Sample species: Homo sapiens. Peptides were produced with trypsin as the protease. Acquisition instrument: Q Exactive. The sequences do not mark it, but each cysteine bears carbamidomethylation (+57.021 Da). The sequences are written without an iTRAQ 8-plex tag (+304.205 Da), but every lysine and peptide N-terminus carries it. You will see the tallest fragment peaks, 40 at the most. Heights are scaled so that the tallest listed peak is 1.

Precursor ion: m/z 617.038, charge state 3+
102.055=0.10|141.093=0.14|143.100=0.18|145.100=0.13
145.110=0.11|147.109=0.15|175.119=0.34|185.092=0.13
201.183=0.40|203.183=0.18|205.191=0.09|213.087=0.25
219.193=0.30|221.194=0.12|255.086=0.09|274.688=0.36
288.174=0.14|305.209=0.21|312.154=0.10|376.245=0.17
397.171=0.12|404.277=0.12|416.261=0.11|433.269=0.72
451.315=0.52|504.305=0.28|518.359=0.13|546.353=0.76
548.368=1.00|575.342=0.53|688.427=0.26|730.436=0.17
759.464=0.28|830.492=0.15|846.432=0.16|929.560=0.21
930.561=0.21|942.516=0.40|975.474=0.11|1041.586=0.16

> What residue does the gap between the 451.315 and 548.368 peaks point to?
Peak-to-peak difference 97.053; matches proline (P), residue mass 97.053.

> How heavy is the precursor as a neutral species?
Taking the proton mass 1.00728 off the m/z and then multiplying by 3 gives 1848.092 Da.

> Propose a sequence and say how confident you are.
* QIPSPDVFLPK	0.99

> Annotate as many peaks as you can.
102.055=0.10 none|141.093=0.14 none|143.100=0.18 none|145.100=0.13 none
145.110=0.11 none|147.109=0.15 none|175.119=0.34 none|185.092=0.13 PS internal
201.183=0.40 none|203.183=0.18 none|205.191=0.09 none|213.087=0.25 PD internal
219.193=0.30 none|221.194=0.12 none|255.086=0.09 none|274.688=0.36 y2++
288.174=0.14 none|305.209=0.21 intact tag|312.154=0.10 PDV internal|376.245=0.17 none
397.171=0.12 PSPD internal|404.277=0.12 none|416.261=0.11 none|433.269=0.72 b1
451.315=0.52 y1|504.305=0.28 none|518.359=0.13 a2|546.353=0.76 b2
548.368=1.00 y2|575.342=0.53 none|688.427=0.26 none|730.436=0.17 b4
759.464=0.28 none|830.492=0.15 none|846.432=0.16 none|929.560=0.21 none
930.561=0.21 none|942.516=0.40 b6|975.474=0.11 none|1041.586=0.16 b7
Likely interfering peptide: AQALAIETEAELQR (3+), giving y1 at 175.12 | y3 at 416.26 | b2 at 504.31 | b3 at 575.34 | b4 at 688.43 | b5 at 759.46 | y7 at 846.43 | y8 at 975.47